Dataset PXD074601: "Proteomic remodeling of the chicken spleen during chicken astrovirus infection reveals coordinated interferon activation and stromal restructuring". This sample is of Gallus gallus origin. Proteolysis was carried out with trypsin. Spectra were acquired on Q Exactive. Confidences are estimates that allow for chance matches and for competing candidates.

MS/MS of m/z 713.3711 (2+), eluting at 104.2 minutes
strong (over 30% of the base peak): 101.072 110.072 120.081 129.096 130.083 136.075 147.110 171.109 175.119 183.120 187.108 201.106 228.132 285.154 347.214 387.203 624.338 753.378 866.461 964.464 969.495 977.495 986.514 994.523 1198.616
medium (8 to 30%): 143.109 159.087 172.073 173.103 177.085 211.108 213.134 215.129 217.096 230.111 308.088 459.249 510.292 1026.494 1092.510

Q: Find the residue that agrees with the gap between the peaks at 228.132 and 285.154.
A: The observed gap, 57.022, agrees with the residue mass of glycine (G), 57.021.

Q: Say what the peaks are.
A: y1 +K = 147.110, y4 +YSL = 510.292, y5 +N = 624.338, y6 +E = 753.378, y7 +L = 866.461, y8 +Q = 994.523, y10 +GF = 1198.616, b2 +LN = 228.132, b3 +G = 285.154, y8-NH3 = 977.495, b2-NH3 = 211.108, int. NG = 172.073, immonium Q = 101.072, immonium F = 120.081, immonium Y = 136.075

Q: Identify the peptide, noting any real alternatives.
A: LNGFQLENYSLK, probability 99%